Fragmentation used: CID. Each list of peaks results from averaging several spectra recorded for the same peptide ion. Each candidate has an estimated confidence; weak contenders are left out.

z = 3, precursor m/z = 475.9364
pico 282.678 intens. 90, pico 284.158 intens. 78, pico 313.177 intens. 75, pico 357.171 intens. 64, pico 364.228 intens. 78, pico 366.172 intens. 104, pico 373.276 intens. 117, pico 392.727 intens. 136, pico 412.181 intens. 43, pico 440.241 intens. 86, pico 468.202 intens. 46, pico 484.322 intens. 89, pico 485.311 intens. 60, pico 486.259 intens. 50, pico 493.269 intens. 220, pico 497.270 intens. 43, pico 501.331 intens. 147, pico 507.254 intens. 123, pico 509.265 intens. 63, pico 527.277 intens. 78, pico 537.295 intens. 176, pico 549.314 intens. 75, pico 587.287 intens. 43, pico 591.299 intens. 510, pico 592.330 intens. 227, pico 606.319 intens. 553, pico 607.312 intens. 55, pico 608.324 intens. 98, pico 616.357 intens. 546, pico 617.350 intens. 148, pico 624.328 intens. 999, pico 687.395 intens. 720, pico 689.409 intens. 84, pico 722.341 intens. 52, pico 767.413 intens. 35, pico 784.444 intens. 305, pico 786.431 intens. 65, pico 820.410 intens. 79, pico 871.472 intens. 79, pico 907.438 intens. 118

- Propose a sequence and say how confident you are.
  ESLKPSPADQLIK, probability 99%

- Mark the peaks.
  357.171	internal DQL
373.276	y3
392.727	y7++
412.181	internal PADQ
440.241	b4-H2O
468.202	internal PSPAD
501.331	y4
537.295	b5-H2O
616.357	y5
617.350	y5 isotope
624.328	b6-H2O
687.395	y6
767.413	y7-NH3
784.444	y7
871.472	y8
907.438	b9-H2O

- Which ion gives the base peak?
  mz=624.328; ion=b6-H2O; description=the first 6 residues (ESLKPS), charge 1+ after loss of water

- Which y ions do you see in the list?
  y3, y4, y5, y6, y7 and y8.

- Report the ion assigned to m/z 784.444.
  The peak at m/z 784.444 comes from y7, that is, the last 7 residues (PADQLIK), charge 1+.